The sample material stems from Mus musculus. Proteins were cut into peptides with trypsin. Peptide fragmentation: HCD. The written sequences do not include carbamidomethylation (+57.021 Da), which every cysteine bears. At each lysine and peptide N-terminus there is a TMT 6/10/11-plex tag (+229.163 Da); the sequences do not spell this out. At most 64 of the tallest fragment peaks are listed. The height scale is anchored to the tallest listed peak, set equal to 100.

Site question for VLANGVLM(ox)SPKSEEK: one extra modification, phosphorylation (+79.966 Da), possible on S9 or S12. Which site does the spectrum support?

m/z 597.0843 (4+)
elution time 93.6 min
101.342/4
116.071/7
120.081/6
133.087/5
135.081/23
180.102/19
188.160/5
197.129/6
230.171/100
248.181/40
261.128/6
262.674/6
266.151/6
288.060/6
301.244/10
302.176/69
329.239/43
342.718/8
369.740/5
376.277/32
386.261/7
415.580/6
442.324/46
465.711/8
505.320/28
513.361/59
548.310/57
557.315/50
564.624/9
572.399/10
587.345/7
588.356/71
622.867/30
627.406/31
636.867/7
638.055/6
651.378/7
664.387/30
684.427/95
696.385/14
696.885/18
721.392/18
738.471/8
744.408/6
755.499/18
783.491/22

The modified residue is S9: VLANGVLM(ox)S(ph)PKSEEK. There is a fit between y6 2+ at 588.356 and y4 at 721.392 and S9, and none between y6 2+ at 588.356 and y4 at 721.392 and S12.

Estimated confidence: 99%
What each peak is:
| m/z | ion |
|---|---|
| 230.171 | tag ion |
| 261.128 | int LM(ox) |
| 301.244 | a1 |
| 329.239 | b1 |
| 376.277 | y1 |
| 442.324 | b2 |
| 505.320 | y2 |
| 513.361 | b3 |
| 588.356 | y6 2+ |
| 622.867 | y7-H3PO4 2+ |
| 627.406 | b4 |
| 684.427 | b5 |
| 696.385 | y8-H3PO4 2+ |
| 696.885 | y8-H3PO4 2+ iso1 |
| 721.392 | y4 |
| 755.499 | a6 |
| 783.491 | b6 |